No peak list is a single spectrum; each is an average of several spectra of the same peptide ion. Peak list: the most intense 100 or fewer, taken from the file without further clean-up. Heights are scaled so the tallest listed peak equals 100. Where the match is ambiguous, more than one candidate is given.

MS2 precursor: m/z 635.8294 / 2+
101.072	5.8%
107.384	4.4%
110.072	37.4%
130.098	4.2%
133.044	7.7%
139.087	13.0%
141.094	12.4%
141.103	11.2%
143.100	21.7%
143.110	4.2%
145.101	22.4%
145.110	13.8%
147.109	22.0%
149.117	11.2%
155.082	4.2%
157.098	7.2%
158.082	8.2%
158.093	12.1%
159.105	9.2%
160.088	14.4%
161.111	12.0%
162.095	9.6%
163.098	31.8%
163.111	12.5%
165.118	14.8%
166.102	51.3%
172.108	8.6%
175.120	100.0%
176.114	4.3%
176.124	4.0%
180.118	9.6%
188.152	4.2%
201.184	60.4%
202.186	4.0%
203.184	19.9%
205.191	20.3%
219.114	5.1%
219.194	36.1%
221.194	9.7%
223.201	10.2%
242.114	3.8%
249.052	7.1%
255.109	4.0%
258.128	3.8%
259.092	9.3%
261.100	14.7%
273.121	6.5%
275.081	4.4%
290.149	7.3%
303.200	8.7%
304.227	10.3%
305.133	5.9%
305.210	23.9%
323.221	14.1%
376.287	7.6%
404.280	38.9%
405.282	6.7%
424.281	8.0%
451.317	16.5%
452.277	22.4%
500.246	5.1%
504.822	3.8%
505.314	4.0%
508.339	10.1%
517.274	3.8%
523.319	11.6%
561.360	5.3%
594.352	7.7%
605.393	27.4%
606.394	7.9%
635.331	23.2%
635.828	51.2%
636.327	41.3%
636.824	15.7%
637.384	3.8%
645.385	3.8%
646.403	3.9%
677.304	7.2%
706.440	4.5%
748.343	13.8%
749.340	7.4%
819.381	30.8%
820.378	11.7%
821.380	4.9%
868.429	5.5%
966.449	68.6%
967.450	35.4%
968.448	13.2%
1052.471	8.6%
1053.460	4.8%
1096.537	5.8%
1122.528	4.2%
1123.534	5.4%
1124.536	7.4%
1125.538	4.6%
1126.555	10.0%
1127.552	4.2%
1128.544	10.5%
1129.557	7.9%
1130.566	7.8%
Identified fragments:
175.120 → y1 +R
290.149 → y2 +D
517.274 → y4 +NL
677.304 → y5 +C[Carbamidomethyl]
748.343 → y6 +A
819.381 → y7 +A
452.277 → b1 +[iTRAQ8plex]-F
523.319 → b2 +A
594.352 → b3 +A
868.429 → b5 +C[Carbamidomethyl]N
1096.537 → b7 +LD
158.093 → y1-NH3
273.121 → y2-NH3
500.246 → y4-NH3
505.314 → b2-H2O
424.281 → a1
635.828 → precursor 2+
133.044 → immonium C(cam)
305.210 → cleaved tag
176.124 → y1 13C
636.327 → precursor 2+ 13C
636.824 → precursor 2+ 13C2
749.340 → y6 13C
820.378 → y7 13C
821.380 → y7 13C2
First choice: [iTRAQ8plex]-FAAC[Carbamidomethyl]NLDR
Confidence: firm, 99%
Theoretical neutral mass: 1269.6443 Da
Intensity explained: 30%
Cleavages seen: 7 of 7
Protein match: Glutamate synthase [NADPH] large chain (gltB, P09831)
Species: Escherichia coli
Order not fixed by the main ion series: none

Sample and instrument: Taxon: Escherichia coli. Ions fragmented via HCD.